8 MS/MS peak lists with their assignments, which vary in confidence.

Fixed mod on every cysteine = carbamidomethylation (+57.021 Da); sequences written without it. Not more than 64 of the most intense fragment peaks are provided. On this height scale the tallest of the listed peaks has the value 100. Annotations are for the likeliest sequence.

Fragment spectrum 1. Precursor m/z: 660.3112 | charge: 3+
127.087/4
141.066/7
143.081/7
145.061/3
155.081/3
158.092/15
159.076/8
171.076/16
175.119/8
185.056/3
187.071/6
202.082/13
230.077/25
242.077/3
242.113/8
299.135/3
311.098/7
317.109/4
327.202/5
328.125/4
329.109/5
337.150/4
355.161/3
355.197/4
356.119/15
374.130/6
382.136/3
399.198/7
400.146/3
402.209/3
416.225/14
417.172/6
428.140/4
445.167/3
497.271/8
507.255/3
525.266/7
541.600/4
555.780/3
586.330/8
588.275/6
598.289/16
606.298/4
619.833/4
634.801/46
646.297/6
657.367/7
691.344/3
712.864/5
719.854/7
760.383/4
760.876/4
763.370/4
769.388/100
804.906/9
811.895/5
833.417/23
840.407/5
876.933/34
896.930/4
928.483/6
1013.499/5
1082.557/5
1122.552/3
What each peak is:
634.801	y13++
598.289	y19+++
158.092	y1-NH3
416.225	y4
159.076	a2
242.113	int GPS
175.119	y1
719.854	y15++
525.266	int P[Oxidation]GPSGL
399.198	y4-NH3
187.071	b2
811.895	y17++
840.407	y18++
896.930	y19++
355.197	int PSGL
763.370	y16++
691.344	y14++
355.161	int P[Oxidation]GPS
299.135	int GPSG
Top hit: GEP[Oxidation]GPSGLP[Oxidation]GP[Oxidation]P[Oxidation]GERGGPGSR (prob. 0.35); alternatively something unlisted (prob. 0.65)

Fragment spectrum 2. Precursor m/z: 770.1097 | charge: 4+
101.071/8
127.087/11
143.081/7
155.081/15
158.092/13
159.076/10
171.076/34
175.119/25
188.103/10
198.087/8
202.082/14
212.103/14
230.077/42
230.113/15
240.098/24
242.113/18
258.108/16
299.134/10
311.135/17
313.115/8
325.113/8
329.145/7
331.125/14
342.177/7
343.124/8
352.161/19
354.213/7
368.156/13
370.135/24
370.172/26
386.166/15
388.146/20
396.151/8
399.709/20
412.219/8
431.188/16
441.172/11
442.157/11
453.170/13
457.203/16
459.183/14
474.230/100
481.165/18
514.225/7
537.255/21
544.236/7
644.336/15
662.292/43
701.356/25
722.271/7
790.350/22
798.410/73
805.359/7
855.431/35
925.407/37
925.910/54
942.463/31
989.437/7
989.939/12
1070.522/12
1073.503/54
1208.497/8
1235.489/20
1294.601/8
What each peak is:
474.230	y4
798.410	y8
855.431	y9
171.076	int P[Oxidation]G
942.463	y10
370.172	b5
701.356	y7
175.119	y1
240.098	int GEA-H2O
399.709	y8++
352.161	b5-H2O
242.113	b3
457.203	y4-NH3
258.108	int GEA
644.336	y6
386.166	int P[Oxidation]GSAG
155.081	b2
212.103	int GPG
158.092	y1-NH3
1070.522	y12
127.087	a2
159.076	int SA
299.134	b4
343.124	int GP[Oxidation]DG
143.081	int P[Oxidation]G-CO
342.177	y7-H2O++
329.145	int SGAP[Oxidation]
Top hit: GPSGAP[Oxidation]GP[Oxidation]DGNKGEAGAVGAP[Oxidation]GSAGASGPGGLP[Oxidation]GER (prob. 0.20); alternatively GP[Oxidation]SGAP[Oxidation]GPDGNKGEAGAVGAP[Oxidation]GSAGASGPGGLP[Oxidation]GER (prob. 0.10); alternatively something unlisted (prob. 0.70)
The site of the modification is ambiguous.

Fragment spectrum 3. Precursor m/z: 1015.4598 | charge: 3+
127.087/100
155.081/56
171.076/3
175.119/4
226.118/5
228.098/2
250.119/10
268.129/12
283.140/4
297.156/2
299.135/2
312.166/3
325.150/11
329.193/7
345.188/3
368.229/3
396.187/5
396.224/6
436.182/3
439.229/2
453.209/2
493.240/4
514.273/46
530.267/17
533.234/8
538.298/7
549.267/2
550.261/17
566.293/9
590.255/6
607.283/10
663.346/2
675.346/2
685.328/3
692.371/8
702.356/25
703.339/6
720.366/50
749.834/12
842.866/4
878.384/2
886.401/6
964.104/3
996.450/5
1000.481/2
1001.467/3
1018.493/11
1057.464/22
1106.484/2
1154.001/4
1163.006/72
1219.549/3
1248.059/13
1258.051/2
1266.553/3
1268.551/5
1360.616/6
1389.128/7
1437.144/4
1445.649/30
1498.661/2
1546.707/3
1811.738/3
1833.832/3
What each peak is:
127.087	a2
1163.006	y24++
155.081	b2
720.366	b8
514.273	y5
1445.649	y30++
702.356	b8-H2O
1057.464	y11
550.261	b6
1248.059	y26++
268.129	b3
749.834	y15++
1018.493	b11
325.150	b4
607.283	b7
250.119	b3-H2O
566.293	int P[Oxidation]GPQGL
692.371	a8
533.234	b6-NH3
329.193	y3
1389.128	y29++
886.401	y9
703.339	b8-NH3
396.224	int PQGL
590.255	b7-NH3
1360.616	y28++
996.450	y31+++
396.187	int P[Oxidation]GPQ
226.118	int PQ
175.119	y1
842.866	y17++
493.240	int PP[Oxidation]GPQ
283.140	int GPQ
1154.001	y24-H2O++
1437.144	y30-NH3++
312.166	y3-NH3
1219.549	y25++
964.104	y30+++
171.076	int P[Oxidation]G
1001.467	b11-NH3
1546.707	b17
878.384	y18++
299.135	int P[Oxidation]GQ
453.209	int P[Oxidation]GPQG
1000.481	b11-H2O
297.156	a4
228.098	int NP[Oxidation]
1106.484	y23++
1498.661	y15
Top hit: GPP[Oxidation]GPQGLP[Oxidation]GQP[Oxidation]GTAGEP[Oxidation]GRDGNP[Oxidation]GSDGQPGR (prob. 0.70); alternatively GPP[Oxidation]GPQGLP[Oxidation]GQP[Oxidation]GTAGEP[Oxidation]GRDGNPGSDGQP[Oxidation]GR (prob. 0.05); alternatively something unlisted (prob. 0.25)
The site of the modification is ambiguous.

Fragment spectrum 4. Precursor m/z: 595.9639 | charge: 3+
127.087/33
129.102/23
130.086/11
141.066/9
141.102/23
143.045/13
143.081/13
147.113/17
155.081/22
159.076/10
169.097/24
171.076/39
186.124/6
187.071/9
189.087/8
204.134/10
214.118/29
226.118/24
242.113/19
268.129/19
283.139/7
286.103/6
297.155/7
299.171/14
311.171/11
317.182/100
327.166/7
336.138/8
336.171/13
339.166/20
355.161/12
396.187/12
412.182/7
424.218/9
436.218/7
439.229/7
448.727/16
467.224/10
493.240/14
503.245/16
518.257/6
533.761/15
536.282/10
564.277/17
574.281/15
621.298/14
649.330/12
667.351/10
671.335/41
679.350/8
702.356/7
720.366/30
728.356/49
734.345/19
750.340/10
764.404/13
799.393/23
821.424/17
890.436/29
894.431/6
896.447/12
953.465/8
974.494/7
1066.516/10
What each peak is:
317.182	y3
728.356	y8
671.335	y7
171.076	int P[Oxidation]G
127.087	int GP-CO
720.366	b9
890.436	b11
169.097	int PA
226.118	int GPA
799.393	y9
129.102	a2
141.102	int PA-CO
155.081	int GP
339.166	int P[Oxidation]GPA
242.113	int GAP[Oxidation]
268.129	int GPP[Oxidation]
147.113	y1
448.727	y10++
503.245	y5
574.281	y6
533.761	y12++
299.171	y3-H2O
493.240	int PP[Oxidation]GPAG
336.171	y7++
143.081	int P[Oxidation]G-CO
396.187	int P[Oxidation]GPAG
649.330	b8
355.161	int PAGE
896.447	y10
130.086	y1-NH3
204.134	y2
1066.516	y12
159.076	int GE-CO
467.224	int P[Oxidation]GPAGA
187.071	int GE
424.218	b5
953.465	y11
297.155	int PAGA
702.356	b9-H2O
327.166	y7-H2O++
283.139	int GPAG
436.218	int PP[Oxidation]GPA
186.124	y2-H2O
Top hit: VGPP[Oxidation]GPAGAP[Oxidation]GPAGPAGEP[Oxidation]GK (prob. 0.65); alternatively something unlisted (prob. 0.35)

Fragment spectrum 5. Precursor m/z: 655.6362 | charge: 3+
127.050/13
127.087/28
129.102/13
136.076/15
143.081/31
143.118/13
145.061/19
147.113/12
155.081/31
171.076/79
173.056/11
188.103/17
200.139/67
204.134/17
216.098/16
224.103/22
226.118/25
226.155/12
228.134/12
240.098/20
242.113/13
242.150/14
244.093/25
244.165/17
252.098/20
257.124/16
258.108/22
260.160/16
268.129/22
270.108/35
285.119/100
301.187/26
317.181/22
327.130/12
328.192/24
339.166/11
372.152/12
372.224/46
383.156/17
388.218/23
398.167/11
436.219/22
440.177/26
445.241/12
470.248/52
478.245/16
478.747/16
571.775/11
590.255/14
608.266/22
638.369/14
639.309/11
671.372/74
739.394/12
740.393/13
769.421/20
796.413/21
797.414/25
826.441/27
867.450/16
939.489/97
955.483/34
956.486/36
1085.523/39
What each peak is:
285.119	int P[Oxidation]GN
939.489	y10
470.248	y10++
372.224	y4
270.108	b3
826.441	y9
440.177	b5
301.187	y3
226.118	int AGP
328.192	y7++
258.108	int GSP[Oxidation]
268.129	int GPP[Oxidation]
240.098	int GSP[Oxidation]-H2O
252.098	b3-H2O
769.421	y8
145.061	a2
383.156	b4
244.165	y2
242.150	int GIA
129.102	y1-H2O
242.113	a3
147.113	y1
372.152	int SP[Oxidation]GN
226.155	y2-H2O
398.167	int P[Oxidation]GNP[Oxidation]
173.056	b2
Top hit: DGPP[Oxidation]GP[Oxidation]AGNSGSP[Oxidation]GNP[Oxidation]GIAGPK (prob. 0.65); alternatively something unlisted (prob. 0.35)

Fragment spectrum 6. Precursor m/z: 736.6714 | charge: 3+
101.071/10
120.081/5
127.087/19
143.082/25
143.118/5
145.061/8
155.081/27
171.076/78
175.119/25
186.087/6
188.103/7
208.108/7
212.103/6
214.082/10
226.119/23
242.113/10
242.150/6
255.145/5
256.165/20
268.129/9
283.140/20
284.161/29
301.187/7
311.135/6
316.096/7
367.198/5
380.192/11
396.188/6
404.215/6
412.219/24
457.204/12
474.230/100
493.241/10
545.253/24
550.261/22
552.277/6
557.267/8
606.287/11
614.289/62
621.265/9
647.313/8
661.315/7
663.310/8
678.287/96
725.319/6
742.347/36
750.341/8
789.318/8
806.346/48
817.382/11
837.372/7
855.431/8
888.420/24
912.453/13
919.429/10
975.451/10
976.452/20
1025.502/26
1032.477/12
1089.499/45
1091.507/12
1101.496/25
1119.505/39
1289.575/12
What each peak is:
474.230	y4
678.287	y6
171.076	int P[Oxidation]G
614.289	y6-CH4SO
806.346	y7
1089.499	y10
1119.505	b14
742.347	b9-H2O
284.161	int P[Oxidation]GL
155.081	b2
1025.502	y10-CH4SO
175.119	y1
1101.496	b14-H2O
143.082	int P[Oxidation]G-CO
545.253	y10++
888.420	b11
412.219	int P[Oxidation]GLQ
226.119	b3
550.261	b7
976.452	y9
283.140	b4
127.087	a2
912.453	y9-CH4SO
1032.477	b13
1091.507	a14
457.204	y4-NH3
1289.575	b16
380.192	b5
817.382	b10
101.071	imm Q
493.241	b6
975.451	b12
919.429	y8
242.113	int P[Oxidation]GA
621.265	y5
268.129	int GPP[Oxidation]
145.061	int SG
557.267	y5-CH4SO
855.431	y8-CH4SO
789.318	y7-NH3
647.313	b8
208.108	b3-H2O
242.150	int LQ
311.135	y5++
186.087	int QG
255.145	a4
Top hit: GPAGPP[Oxidation]GPP[Oxidation]GASGSP[Oxidation]GLQGM[Oxidation]P[Oxidation]GER (prob. 0.65); alternatively something unlisted (prob. 0.35)

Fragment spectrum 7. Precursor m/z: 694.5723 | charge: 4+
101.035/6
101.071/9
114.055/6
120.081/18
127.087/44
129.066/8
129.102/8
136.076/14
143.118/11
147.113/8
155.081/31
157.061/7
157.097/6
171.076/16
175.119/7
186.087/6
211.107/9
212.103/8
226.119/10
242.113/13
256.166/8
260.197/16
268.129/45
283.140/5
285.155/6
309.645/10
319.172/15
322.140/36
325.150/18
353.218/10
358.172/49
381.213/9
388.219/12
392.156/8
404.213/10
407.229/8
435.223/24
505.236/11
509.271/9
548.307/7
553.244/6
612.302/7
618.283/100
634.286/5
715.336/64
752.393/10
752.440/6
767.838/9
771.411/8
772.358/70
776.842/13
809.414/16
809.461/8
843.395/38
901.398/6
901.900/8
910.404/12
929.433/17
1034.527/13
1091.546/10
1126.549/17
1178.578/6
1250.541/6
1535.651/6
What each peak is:
618.283	y6
772.358	y8
715.336	y7
358.172	y7++
268.129	int P[Oxidation]GP
127.087	int GP-CO
843.395	y9
155.081	int GP
325.150	int GPP[Oxidation]G
1126.549	y12
171.076	int GP[Oxidation]
319.172	y3
776.842	b17++
242.113	int GPS
910.404	b20++
505.236	y5
226.119	int AGP
309.645	y6++
381.213	int PP[Oxidation]GL
767.838	b17-H2O++
211.107	int PP[Oxidation]
101.071	a1
509.271	int PP[Oxidation]GLAG
901.900	b20-H2O++ 13C
129.066	int GA
175.119	y1
612.302	y13++
553.244	int P[Oxidation]GPMGP
1250.541	b14-NH3
901.398	b20-H2O++
1535.651	b17-NH3
186.087	b2
283.140	b3
634.286	b14++
Top hit: QGPSGASGERGP[Oxidation]P[Oxidation]GPMGPP[Oxidation]GLAGPP[Oxidation]GESGR (prob. 0.30); alternatively QGP[Oxidation]SGASGERGPP[Oxidation]GPMGPP[Oxidation]GLAGPP[Oxidation]GESGR (prob. 0.05); alternatively something unlisted (prob. 0.65)
The site of the modification is ambiguous.

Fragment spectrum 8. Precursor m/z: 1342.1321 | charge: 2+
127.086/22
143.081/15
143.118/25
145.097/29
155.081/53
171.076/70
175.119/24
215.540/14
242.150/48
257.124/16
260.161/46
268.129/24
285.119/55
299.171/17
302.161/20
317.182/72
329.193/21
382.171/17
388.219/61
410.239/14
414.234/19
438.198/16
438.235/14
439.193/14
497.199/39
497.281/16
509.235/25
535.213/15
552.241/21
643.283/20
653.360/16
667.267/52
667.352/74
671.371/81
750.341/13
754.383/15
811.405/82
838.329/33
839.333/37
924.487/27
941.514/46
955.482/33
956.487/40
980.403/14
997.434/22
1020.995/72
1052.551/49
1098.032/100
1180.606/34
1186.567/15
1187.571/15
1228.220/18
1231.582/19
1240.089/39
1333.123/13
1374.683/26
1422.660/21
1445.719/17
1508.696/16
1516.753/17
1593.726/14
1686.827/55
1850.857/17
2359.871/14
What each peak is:
1098.032	y25++
811.405	y9
667.352	y7
1020.995	y23++
285.119	int P[Oxidation]GN
1686.827	y19
1052.551	y12
242.150	int GAI
1240.089	y28++
1180.606	y13
924.487	y10
1374.683	y15
509.235	int PGPP[Oxidation]GS
268.129	int GPP[Oxidation]
175.119	y1
997.434	b11
329.193	y3
643.283	b7
1231.582	y28-NH3++
1445.719	y16
1516.753	y17
299.171	int GAIG
382.171	int P[Oxidation]GNP
257.124	int QGA
497.281	y5
754.383	y8
439.193	int P[Oxidation]GNPG
980.403	b11-NH3
1333.123	parent-H2O++
Top hit: GFP[Oxidation]GNPGPP[Oxidation]GSP[Oxidation]GAAGHQGAIGSP[Oxidation]GPAGPR (prob. 0.65); alternatively something unlisted (prob. 0.35)

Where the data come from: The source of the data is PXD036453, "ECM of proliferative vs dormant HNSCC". Organisms in this study: Homo sapiens and Mus musculus. The enzyme used for digestion was trypsin. Instrument: LTQ Orbitrap Velos.